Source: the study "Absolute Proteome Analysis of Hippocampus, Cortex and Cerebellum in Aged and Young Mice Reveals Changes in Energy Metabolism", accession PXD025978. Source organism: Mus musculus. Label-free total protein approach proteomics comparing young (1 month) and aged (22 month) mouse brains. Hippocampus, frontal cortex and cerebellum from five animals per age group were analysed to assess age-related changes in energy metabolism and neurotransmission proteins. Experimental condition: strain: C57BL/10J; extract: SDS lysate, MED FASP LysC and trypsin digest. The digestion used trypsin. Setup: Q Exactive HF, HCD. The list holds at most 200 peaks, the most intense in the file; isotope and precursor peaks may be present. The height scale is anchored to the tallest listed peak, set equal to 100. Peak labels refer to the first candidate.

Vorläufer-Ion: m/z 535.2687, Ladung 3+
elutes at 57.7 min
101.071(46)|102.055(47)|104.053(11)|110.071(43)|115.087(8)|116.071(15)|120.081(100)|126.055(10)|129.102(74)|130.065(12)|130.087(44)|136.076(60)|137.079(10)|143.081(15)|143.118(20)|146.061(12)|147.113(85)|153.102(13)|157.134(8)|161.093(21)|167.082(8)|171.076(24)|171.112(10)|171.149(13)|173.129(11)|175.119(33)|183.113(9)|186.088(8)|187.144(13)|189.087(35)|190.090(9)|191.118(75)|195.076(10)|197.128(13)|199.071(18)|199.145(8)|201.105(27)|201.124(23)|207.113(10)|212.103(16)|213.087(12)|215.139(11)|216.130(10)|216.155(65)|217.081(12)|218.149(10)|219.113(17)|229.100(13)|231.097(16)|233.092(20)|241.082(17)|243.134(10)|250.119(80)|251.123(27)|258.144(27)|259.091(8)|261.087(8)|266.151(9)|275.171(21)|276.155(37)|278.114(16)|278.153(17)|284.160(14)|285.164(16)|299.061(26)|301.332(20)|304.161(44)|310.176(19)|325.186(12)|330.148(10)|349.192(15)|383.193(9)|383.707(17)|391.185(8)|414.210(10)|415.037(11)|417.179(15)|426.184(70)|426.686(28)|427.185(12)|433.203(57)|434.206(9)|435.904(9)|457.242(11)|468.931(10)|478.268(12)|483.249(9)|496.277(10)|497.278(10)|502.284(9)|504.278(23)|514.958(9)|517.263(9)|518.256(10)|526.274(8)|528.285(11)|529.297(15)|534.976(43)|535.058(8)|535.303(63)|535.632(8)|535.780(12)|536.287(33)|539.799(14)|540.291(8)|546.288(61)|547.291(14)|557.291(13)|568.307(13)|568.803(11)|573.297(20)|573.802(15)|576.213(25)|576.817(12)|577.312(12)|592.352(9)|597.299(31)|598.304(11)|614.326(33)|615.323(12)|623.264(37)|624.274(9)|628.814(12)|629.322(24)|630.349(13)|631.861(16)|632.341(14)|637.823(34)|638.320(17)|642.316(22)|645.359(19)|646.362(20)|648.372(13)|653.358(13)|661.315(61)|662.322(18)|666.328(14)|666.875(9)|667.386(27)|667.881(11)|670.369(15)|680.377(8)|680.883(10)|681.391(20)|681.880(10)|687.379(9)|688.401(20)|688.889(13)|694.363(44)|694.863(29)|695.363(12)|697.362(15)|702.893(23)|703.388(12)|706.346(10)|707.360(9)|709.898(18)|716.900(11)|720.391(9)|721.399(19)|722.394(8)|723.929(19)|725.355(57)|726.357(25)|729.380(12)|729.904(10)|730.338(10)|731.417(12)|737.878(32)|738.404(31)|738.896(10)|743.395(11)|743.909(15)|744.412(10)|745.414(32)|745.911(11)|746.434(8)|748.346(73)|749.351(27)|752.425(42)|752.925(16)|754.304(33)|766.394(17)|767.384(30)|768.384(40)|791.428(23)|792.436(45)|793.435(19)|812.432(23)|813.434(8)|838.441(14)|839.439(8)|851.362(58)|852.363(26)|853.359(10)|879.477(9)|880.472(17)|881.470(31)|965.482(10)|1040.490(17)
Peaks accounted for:
y6: 748.35
y5: 661.32
y4: 546.29
b6-H2O: 725.36
y3: 433.20
a1: 102.06
imm. Q: 101.07
y11 2+: 694.36
y2: 304.16
a2: 189.09
y10 2+: 637.82
y1: 175.12
y12 2+: 737.88
b5-H2O: 597.30
y11 2+ 13C: 694.86
y6 13C: 749.35
b6-H2O 13C: 726.36
y9 2+: 573.30
b2-H2O: 199.07
y5 13C: 662.32
y10 2+ 13C: 638.32
b9-H2O: 1040.49
y9 2+ 13C: 573.80
y4 13C: 547.29
b7-H2O: 838.44
y11 2+ 13C2: 695.36
b2: 217.08
y10-H2O 2+: 628.81
b5-H2O 13C: 598.30
int. ERQ: 414.21
y6-H2O: 730.34
y3 13C: 434.21
a2 13C: 190.09
b7-H2O 13C: 839.44
Candidate sequences:
* ESLERQLSDIEER: high, 99%
Precursor error: -0.4 ppm
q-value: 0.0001
Source protein: Neurofilament medium polypeptide (Nefm, P08553)
Protein positions: 337-349
Protein's organism: Mus musculus
Measured neutral mass: 1602.784 Da